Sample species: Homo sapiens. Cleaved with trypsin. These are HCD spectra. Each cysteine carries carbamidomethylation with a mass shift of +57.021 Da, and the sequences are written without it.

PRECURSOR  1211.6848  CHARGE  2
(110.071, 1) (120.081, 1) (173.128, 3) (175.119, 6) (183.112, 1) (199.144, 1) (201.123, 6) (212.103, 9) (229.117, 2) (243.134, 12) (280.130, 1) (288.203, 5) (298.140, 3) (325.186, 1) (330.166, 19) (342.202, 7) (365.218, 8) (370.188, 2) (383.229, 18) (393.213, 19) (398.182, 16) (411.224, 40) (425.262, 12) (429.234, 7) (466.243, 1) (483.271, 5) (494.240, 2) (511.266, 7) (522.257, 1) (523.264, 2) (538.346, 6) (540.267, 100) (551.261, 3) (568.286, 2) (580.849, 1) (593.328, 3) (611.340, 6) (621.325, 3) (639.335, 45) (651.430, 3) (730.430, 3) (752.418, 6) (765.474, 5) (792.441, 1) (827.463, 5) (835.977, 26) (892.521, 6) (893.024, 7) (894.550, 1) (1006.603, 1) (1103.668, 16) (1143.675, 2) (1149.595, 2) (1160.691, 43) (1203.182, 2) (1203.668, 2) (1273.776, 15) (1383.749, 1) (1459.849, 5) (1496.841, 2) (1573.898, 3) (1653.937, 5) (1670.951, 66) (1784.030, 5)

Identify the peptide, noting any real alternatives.
(pyro)-QVSLEVIPNWLGPLQNLLHIR 99%

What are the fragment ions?
y1 (175.119), y2 (288.203), y3 (425.262), y4 (538.346), y5 (651.430), y6 (765.474), y9 (1103.668), y10 (1160.691), y10²⁺ (580.849), y11 (1273.776), y12 (1459.849), y12²⁺ (730.430), y13 (1573.898), y14 (1670.951), y14²⁺ (835.977), y15 (1784.030), y15²⁺ (892.521), b3 (298.140), b4 (411.224), b5 (540.267), b6 (639.335), b7 (752.418), b10 (1149.595), y14-NH3 (1653.937), y14-NH3²⁺ (827.463), b3-H2O (280.130), b4-H2O (393.213), b5-H2O (522.257), b6-H2O (621.325), a2 (183.112), a4 (383.229), a6 (611.340), precursor-NH3²⁺ (1203.182), SL-CO internal (173.128), SL internal (201.123), PN internal (212.103), EV internal (229.117), LE internal (243.134), IPN internal (325.186), SLE internal (330.166), LEV internal (342.202), PNW internal (398.182), VSLE internal (429.234), IPNW internal (511.266), PNWLG internal (568.286), immonium H (110.071), y15²⁺ 13C (893.024)

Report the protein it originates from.
Glycosylated lysosomal membrane protein (GLMP, Q8WWB7), residues 40 to 60.

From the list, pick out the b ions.
b3, b4, b5, b6, b7 and b10.

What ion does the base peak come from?
The signal at m/z 540.267 is annotated b5: the first 5 residues (QVSLE), charge 1+.